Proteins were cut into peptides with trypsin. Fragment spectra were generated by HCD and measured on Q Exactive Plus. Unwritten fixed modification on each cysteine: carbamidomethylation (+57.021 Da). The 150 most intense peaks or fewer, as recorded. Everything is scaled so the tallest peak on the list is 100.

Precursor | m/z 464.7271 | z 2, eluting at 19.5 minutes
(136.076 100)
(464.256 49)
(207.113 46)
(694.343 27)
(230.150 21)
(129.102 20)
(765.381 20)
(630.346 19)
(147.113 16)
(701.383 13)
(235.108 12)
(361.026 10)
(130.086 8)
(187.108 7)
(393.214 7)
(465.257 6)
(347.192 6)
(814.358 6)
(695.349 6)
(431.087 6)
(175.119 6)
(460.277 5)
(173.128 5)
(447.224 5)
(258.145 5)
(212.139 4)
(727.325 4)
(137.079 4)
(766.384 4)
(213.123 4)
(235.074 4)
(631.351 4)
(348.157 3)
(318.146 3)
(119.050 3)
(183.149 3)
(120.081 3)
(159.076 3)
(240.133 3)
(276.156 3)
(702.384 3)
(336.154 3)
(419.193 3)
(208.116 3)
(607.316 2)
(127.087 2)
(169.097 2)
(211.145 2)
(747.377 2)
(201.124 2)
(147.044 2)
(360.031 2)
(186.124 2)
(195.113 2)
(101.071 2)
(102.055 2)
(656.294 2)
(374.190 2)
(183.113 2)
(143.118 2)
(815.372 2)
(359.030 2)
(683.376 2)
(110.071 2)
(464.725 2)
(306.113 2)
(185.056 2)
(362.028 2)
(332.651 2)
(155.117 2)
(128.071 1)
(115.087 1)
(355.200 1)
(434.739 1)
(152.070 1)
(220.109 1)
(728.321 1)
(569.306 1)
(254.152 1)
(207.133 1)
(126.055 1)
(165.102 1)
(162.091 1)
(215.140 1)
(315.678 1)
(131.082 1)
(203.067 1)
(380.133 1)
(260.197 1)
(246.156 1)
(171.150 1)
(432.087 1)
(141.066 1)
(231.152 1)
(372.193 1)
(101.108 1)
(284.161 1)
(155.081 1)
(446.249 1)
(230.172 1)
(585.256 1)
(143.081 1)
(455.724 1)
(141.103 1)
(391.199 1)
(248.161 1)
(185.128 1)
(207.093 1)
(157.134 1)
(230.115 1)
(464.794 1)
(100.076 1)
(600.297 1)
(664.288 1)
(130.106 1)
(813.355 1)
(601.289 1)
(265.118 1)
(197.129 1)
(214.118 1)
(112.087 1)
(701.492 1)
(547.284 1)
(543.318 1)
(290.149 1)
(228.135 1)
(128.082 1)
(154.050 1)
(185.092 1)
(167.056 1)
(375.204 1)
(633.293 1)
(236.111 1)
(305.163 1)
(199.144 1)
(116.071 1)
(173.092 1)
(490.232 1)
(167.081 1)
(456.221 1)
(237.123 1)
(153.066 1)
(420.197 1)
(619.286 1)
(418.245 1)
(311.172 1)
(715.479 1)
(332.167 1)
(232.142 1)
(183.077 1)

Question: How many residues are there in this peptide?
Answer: Residue count: 8.

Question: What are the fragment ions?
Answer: y1 = 147.113; y2 = 276.156; y3 = 347.192; y4 = 460.277; y5 = 607.316; y6 = 694.343; y7 = 765.381; b2 = 235.108; y1-H2O = 129.102; y1-NH3 = 130.086; y2-H2O = 258.145; y5-CH4SO = 543.318; y6-CH4SO = 630.346; y7-CH4SO = 701.383; y7-H2O = 747.377; y7-H2O 2+ = 374.190; a2 = 207.113; p-H2O 2+ = 455.724; p 2+ = 464.725; int. AS-CO = 131.082; int. AS-H2O = 141.066; int. LA-CO = 157.134; int. AS = 159.076; int. LA = 185.128; int. SM(+15.99) = 235.074; int. ASM(+15.99) = 306.113; int. SM(+15.99)L = 348.157; int. ASM(+15.99)L = 419.193; imm. K = 101.108; imm. E = 102.055; imm. Y = 136.076; y1-H2O M+1 = 130.106; imm. Y M+1 = 137.079; a2 M+1 = 208.116; b2 M+1 = 236.111; int. ASM(+15.99)L M+1 = 420.197; p-H2O 2+ M+1 = 456.221; y6-CH4SO M+1 = 631.351; y6 M+1 = 695.349; y7-CH4SO M+1 = 702.384; y7 M+1 = 766.384

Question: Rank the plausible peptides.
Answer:
* YASM(+15.99)LAEK, probability 0.99

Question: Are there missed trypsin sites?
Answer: The peptide contains none.

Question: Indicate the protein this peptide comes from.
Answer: non-specific serine/threonine protein kinase (AXG93_854s1050, A0A176VFP5), residues 350 to 357 (not unique: other genes encoding it, 2).

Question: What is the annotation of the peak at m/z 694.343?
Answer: m/z: 694.343 | Ion: y6 | Description: the last 6 residues (SMLAEK), charge 1+

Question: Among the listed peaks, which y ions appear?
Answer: y1, y2, y3, y4, y5, y6 and y7.